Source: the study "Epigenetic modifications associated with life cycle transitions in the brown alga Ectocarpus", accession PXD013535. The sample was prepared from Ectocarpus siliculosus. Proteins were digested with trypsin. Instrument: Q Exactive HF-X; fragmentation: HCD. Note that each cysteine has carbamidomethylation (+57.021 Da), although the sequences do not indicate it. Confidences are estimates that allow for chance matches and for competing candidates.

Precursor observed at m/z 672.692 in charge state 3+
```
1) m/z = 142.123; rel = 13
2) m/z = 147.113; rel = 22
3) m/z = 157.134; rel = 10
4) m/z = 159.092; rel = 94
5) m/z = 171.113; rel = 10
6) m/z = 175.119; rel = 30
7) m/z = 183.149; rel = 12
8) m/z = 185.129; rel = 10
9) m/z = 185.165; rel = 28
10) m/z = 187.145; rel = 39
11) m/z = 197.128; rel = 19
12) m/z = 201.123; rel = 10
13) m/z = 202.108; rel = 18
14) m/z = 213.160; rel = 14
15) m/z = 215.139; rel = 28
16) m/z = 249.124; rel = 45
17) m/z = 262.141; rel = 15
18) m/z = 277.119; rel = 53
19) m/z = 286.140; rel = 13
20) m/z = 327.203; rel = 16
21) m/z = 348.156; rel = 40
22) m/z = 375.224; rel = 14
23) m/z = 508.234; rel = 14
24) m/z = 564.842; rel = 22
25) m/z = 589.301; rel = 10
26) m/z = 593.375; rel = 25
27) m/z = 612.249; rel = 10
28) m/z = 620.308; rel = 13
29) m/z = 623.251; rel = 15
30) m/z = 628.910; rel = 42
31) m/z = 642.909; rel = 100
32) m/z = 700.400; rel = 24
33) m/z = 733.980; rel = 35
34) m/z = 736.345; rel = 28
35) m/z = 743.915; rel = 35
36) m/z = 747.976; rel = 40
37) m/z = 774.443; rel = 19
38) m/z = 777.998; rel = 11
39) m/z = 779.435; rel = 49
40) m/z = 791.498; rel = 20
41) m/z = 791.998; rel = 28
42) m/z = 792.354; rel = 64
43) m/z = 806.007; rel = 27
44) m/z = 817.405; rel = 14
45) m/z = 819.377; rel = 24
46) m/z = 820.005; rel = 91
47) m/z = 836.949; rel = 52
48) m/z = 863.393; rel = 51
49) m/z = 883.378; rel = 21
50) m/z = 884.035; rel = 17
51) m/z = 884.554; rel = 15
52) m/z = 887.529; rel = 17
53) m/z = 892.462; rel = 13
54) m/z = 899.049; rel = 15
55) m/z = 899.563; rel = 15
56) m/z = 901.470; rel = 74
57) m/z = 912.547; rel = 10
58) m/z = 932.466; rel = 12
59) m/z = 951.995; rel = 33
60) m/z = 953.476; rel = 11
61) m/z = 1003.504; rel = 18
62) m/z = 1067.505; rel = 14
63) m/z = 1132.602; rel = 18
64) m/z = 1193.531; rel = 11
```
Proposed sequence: LTEDASGVDVLREELTLR
Confidence in the match: 0.90
Elemental formula: C85H146N24O32
Calculated mass: 2015.0535 Da
Explained intensity: 24%
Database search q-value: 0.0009
Organism: Ectocarpus siliculosus
Measured neutral mass: 2015.054 Da
Residues the ladder does not order: G7-D9, V10-L17
Fragment matches:
```
1) m/z = 142.123; rel = 13; assignment = unknown
2) m/z = 147.113; rel = 22; assignment = unknown
3) m/z = 157.134; rel = 10; assignment = unknown
4) m/z = 159.092; rel = 94; assignment = unknown
5) m/z = 171.113; rel = 10; assignment = unknown
6) m/z = 175.119; rel = 30; assignment = y1
7) m/z = 183.149; rel = 12; assignment = unknown
8) m/z = 185.129; rel = 10; assignment = unknown
9) m/z = 185.165; rel = 28; assignment = unknown
10) m/z = 187.145; rel = 39; assignment = a2
11) m/z = 197.128; rel = 19; assignment = b2-18
12) m/z = 201.123; rel = 10; assignment = unknown
13) m/z = 202.108; rel = 18; assignment = unknown
14) m/z = 213.160; rel = 14; assignment = unknown
15) m/z = 215.139; rel = 28; assignment = b2
16) m/z = 249.124; rel = 45; assignment = unknown
17) m/z = 262.141; rel = 15; assignment = unknown
18) m/z = 277.119; rel = 53; assignment = unknown
19) m/z = 286.140; rel = 13; assignment = unknown
20) m/z = 327.203; rel = 16; assignment = unknown
21) m/z = 348.156; rel = 40; assignment = unknown
22) m/z = 375.224; rel = 14; assignment = unknown
23) m/z = 508.234; rel = 14; assignment = unknown
24) m/z = 564.842; rel = 22; assignment = y9^2
25) m/z = 589.301; rel = 10; assignment = unknown
26) m/z = 593.375; rel = 25; assignment = unknown
27) m/z = 612.249; rel = 10; assignment = unknown
28) m/z = 620.308; rel = 13; assignment = unknown
29) m/z = 623.251; rel = 15; assignment = unknown
30) m/z = 628.910; rel = 42; assignment = unknown
31) m/z = 642.909; rel = 100; assignment = unknown
32) m/z = 700.400; rel = 24; assignment = y12^2
33) m/z = 733.980; rel = 35; assignment = unknown
34) m/z = 736.345; rel = 28; assignment = unknown
35) m/z = 743.915; rel = 35; assignment = y13^2
36) m/z = 747.976; rel = 40; assignment = unknown
37) m/z = 774.443; rel = 19; assignment = unknown
38) m/z = 777.998; rel = 11; assignment = unknown
39) m/z = 779.435; rel = 49; assignment = y14^2
40) m/z = 791.498; rel = 20; assignment = unknown
41) m/z = 791.998; rel = 28; assignment = unknown
42) m/z = 792.354; rel = 64; assignment = unknown
43) m/z = 806.007; rel = 27; assignment = unknown
44) m/z = 817.405; rel = 14; assignment = unknown
45) m/z = 819.377; rel = 24; assignment = unknown
46) m/z = 820.005; rel = 91; assignment = unknown
47) m/z = 836.949; rel = 52; assignment = y15^2
48) m/z = 863.393; rel = 51; assignment = unknown
49) m/z = 883.378; rel = 21; assignment = unknown
50) m/z = 884.035; rel = 17; assignment = unknown
51) m/z = 884.554; rel = 15; assignment = unknown
52) m/z = 887.529; rel = 17; assignment = unknown
53) m/z = 892.462; rel = 13; assignment = y16-18^2
54) m/z = 899.049; rel = 15; assignment = unknown
55) m/z = 899.563; rel = 15; assignment = unknown
56) m/z = 901.470; rel = 74; assignment = y16^2
57) m/z = 912.547; rel = 10; assignment = unknown
58) m/z = 932.466; rel = 12; assignment = unknown
59) m/z = 951.995; rel = 33; assignment = y17^2
60) m/z = 953.476; rel = 11; assignment = unknown
61) m/z = 1003.504; rel = 18; assignment = unknown
62) m/z = 1067.505; rel = 14; assignment = unknown
63) m/z = 1132.602; rel = 18; assignment = unknown
64) m/z = 1193.531; rel = 11; assignment = unknown
```